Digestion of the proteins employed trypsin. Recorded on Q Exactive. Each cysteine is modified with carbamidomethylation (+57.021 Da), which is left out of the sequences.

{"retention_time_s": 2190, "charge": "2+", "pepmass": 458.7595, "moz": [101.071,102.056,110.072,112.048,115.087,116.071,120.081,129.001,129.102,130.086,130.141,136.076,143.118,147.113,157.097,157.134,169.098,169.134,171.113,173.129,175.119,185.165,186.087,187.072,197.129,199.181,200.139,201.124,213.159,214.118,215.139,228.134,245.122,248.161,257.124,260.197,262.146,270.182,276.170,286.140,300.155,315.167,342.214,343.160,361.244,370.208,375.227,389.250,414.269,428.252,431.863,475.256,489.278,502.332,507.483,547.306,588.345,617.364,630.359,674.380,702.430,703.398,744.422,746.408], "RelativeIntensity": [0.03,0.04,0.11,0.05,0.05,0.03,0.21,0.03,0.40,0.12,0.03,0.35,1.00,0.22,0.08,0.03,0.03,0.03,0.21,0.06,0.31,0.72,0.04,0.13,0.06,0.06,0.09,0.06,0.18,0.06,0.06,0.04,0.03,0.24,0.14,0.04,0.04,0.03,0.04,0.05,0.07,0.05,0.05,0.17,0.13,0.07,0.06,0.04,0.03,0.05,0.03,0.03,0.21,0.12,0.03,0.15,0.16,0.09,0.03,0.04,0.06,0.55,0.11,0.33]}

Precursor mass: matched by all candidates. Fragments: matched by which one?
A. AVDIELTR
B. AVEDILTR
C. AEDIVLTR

B - AVEDILTR.

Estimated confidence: 99%
Annotation: 102.056 immonium E, 143.118 a2, 171.113 b2, 175.119 y1, 276.170 y2, 300.155 b3, 389.250 y3, 502.332 y4, 617.364 y5, 746.408 y6